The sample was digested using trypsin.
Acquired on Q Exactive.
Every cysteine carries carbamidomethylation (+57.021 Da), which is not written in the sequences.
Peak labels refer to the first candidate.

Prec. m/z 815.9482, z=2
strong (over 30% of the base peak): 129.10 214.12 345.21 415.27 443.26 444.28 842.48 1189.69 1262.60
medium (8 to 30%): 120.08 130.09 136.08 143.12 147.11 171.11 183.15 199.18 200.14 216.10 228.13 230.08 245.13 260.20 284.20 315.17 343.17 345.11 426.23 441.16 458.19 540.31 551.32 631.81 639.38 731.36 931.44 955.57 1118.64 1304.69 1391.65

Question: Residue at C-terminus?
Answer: The residue is lysine (K).

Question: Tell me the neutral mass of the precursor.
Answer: Mass (neutral) 1629.882 Da, computed as (m/z − 1.00728) × 2.

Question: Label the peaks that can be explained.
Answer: y1 +K = 147.11 | y2 +L = 260.20 | y4 +PS = 444.28 | y8 = 842.48 | y9 +I = 955.57 | y10 +Y = 1118.64 | y12 +GE = 1304.69 | b2 +VN = 214.12 | y1-H2O = 129.10 | y1-NH3 = 130.09 | imm Y = 136.08

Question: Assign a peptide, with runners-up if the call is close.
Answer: VNLGEYIGQNVPSLK [secure, 99%]

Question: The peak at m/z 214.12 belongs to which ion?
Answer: At m/z 214.12: b2, corresponding to the first 2 residues (VN), charge 1+.

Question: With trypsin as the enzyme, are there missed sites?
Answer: The peptide contains none.

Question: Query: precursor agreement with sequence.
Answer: The computed m/z is 815.9436; the error is therefore +5.7 ppm.